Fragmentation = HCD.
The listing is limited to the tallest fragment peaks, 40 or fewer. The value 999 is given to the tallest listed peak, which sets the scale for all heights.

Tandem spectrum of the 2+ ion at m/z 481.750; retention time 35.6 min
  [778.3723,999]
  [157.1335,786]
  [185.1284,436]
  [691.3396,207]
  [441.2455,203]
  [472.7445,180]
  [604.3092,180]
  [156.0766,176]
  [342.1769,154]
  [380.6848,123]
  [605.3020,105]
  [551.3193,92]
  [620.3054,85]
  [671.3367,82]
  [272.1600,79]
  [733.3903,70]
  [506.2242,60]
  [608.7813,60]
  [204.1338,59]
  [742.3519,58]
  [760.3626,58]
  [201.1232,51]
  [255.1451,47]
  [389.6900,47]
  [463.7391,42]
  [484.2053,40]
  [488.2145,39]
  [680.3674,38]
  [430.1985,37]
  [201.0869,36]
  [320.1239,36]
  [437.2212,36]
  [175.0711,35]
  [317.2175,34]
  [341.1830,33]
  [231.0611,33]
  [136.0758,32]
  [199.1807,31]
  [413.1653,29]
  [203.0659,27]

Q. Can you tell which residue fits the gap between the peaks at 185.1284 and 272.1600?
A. That is a gap of 87.0316, so it matches serine (S) (residue mass 87.0320).

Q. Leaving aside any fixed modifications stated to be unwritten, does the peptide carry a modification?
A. No modifications to list.

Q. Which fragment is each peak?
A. 156.0766 (y1 +H), 255.1451 (y2 +V), 342.1769 (y3 +S), 441.2455 (y4 +V), 604.3092 (y5 +Y), 691.3396 (y6 +S), 778.3723 (y7 +S), 389.6900 (y7++), 185.1284 (b2 +AL), 272.1600 (b3 +S), 760.3626 (y7-H2O), 380.6848 (y7-H2O++), 341.1830 (b4-H2O), 157.1335 (a2), 472.7445 (prec-H2O++), 175.0711 (SS internal), 201.1232 (LS internal), 136.0758 (Imm-Y)

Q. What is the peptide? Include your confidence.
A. ALSSYVSVH
Confidence: 0.99

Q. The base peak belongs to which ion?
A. The ion y7 accounts for m/z 778.3723: the last 7 residues (SSYVSVH), charge 1+.

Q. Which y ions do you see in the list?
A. y1, y2, y3, y4, y5, y6 and y7.

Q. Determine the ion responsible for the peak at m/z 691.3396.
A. Ion y6 is the peak at m/z 691.3396: the last 6 residues (SYVSVH), charge 1+.